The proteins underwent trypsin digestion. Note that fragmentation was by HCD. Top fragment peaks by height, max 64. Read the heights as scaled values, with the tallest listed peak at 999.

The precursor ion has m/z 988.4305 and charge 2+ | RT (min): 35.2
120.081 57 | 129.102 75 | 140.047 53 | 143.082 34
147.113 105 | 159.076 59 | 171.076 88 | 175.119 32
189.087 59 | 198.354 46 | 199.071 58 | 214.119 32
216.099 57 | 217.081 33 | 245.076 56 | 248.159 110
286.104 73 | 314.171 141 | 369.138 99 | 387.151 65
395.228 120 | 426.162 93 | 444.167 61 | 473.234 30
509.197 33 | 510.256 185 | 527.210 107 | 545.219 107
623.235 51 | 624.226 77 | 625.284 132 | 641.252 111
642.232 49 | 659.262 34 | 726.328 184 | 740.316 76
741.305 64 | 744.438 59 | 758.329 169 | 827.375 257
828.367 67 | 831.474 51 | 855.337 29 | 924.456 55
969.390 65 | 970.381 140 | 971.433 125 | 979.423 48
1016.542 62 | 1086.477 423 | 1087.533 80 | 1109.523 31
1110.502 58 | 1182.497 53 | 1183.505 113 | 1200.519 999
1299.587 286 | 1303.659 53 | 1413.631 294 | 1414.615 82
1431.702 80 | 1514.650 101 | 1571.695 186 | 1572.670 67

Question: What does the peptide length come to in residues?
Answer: It has 18 residues.

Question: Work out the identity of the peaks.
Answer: 147.113 y1, 248.159 y2, 395.228 y3, 510.256 y4, 625.284 y5, 726.328 y6, 827.375 y7, 1086.477 y9, 1200.519 y10, 1299.587 y11, 1413.631 y12, 1571.695 y14, 217.081 b2, 129.102 y1-H2O, 969.390 y8-H2O, 970.381 y8-NH3, 1182.497 y10-H2O, 828.367 y15-NH3^2+, 199.071 b2-H2O, 286.104 b3-H2O, 387.151 b4-H2O, 444.167 b5-H2O, 545.219 b6-H2O, 659.262 b7-H2O, 758.329 b8-H2O, 971.433 b10-H2O, 189.087 a2, 979.423 precursor-H2O^2+, 159.076 internal TG, 214.119 internal NV, 216.099 internal TN, 120.081 F immonium

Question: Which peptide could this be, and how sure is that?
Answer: ESSTGTNVNVC[Carbamidomethyl]TTDDFTK
Match probability: 0.99

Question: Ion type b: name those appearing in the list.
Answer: b2.